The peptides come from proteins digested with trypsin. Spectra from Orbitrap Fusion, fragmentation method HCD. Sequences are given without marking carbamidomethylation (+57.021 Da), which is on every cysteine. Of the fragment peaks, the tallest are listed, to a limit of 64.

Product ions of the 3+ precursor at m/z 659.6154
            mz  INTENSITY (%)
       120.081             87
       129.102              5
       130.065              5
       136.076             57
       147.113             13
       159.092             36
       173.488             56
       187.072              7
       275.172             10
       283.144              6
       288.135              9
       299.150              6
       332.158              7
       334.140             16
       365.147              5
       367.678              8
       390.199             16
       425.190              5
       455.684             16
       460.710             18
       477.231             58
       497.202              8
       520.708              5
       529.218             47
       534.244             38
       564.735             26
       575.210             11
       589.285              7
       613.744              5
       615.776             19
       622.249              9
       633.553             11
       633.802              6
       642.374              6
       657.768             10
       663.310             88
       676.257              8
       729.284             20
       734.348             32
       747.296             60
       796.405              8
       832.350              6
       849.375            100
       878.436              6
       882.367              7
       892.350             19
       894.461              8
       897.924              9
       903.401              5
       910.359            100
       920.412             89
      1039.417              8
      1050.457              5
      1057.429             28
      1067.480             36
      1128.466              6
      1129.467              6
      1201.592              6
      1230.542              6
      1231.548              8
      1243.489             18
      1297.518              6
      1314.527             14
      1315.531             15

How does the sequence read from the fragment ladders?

The precursor appears at m/z 659.6154 with charge 3+; its neutral mass is 1975.824 Da.

y series, C-terminal residue first, counted from water plus a proton (19.018):
y1 147.113: +128.095 = K
y2 275.172: +128.059 = Q
y3 390.199: +115.027 = D
y4 477.231: +87.032 = S
y5 663.310: +186.079 = W
y6 734.348: +71.038 = A
y7 849.375: +115.027 = D
y8 920.412: +71.037 = A
y9 1067.480: +147.068 = F
y10 1230.542: +163.062 = Y
Whole peptide (MH+) minus the last y ion: 746.29 = a stretch that the mass alone does not identify

b ladder from the N-terminus, baseline proton = 1.007:
b2 288.135: +287.128 = a gap that could be M + R, or T + W
b(n) 575.210: +287.075 = a stretch that the mass alone does not identify
b(n) 676.257: +101.047 = T
b(n) 747.296: +71.039 = A
b(n) 910.359: +163.063 = Y
b(n) 1057.429: +147.070 = F
b(n) 1128.466: +71.037 = A
b(n) 1243.489: +115.023 = D
b(n) 1314.527: +71.038 = A

From these steps alone: <287.128><287.075>TAYFADAWSDQK.

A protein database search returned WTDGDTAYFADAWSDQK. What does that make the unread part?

287.128 = WT (calculated 287.127)
287.075 = DGD (calculated 287.075)
The whole peptide comes to 1975.822 Da, against 1975.824 measured.

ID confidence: high
Ion assignments: 120.081 [imm(F)] | 129.102 [y1-H2O] | 136.076 [imm(Y)] | 147.113 [y1] | 159.092 [imm(W)] | 187.072 [int AD] | 275.172 [y2] | 288.135 [b2] | 332.158 [y5 2+] | 334.140 [int FAD] | 367.678 [y6 2+] | 390.199 [y3] | 425.190 [y7 2+] | 460.710 [y8 2+] | 477.231 [y4] | 497.202 [int YFAD] | 534.244 [y9 2+] | 575.210 [b5] | 615.776 [y10 2+] | 663.310 [y5] | 676.257 [b6] | 729.284 [b7-H2O] | 734.348 [y6] | 747.296 [b7] | 832.350 [y7-NH3] | 849.375 [y7] | 882.367 [a8] | 892.350 [b8-H2O] | 910.359 [b8] | 920.412 [y8] | 1039.417 [b9-H2O] | 1050.457 [y9-NH3] | 1057.429 [b9] | 1067.480 [y9] | 1128.466 [b10] | 1129.467 [b10 iso1] | 1230.542 [y10] | 1231.548 [y10 iso1] | 1243.489 [b11] | 1314.527 [b12] | 1315.531 [b12 iso1]